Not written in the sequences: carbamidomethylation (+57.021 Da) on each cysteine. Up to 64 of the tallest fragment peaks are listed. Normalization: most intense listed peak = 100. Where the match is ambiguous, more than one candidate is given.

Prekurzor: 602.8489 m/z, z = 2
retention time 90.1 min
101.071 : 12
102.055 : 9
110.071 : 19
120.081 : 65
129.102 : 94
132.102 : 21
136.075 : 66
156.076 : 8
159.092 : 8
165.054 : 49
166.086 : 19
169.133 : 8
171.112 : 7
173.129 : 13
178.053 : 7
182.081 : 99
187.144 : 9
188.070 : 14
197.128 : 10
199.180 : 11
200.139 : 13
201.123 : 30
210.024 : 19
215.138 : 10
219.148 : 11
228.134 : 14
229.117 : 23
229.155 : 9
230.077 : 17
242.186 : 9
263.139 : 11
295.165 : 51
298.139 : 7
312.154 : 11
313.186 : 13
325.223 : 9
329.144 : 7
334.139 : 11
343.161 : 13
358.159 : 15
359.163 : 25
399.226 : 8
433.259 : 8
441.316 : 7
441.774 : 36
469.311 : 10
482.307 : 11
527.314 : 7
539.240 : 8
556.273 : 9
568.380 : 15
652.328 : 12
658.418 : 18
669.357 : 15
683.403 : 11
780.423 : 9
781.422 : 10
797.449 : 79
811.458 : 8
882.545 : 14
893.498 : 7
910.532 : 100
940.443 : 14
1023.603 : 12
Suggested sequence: LKGGIVDNILY
Confidence: 99%
Modifications: none
Chemical formula: C56H93N13O16
Theoretical neutral mass: 1203.6863 Da
Matched intensity: 39%
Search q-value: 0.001
Precursor neutral mass: 1203.683 Da
Fragment annotation:
m/z 136.08: immonium Y
m/z 182.08: y1
m/z 228.13: int. GGI
m/z 242.19: b2
m/z 295.17: y2
m/z 329.14: int. VDN
m/z 343.16: int. DNI
m/z 399.23: b8^2+
m/z 441.32: a5
m/z 469.31: b5
m/z 568.38: b6
m/z 683.40: b7
m/z 780.42: b8-NH3
m/z 797.45: b8
m/z 893.50: b9-NH3
m/z 910.53: b9

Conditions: Organism of origin: Homo sapiens. Proteolysis was carried out with chymotrypsin. The mass spectrometer used was Q Exactive Plus, with HCD as the fragmentation method.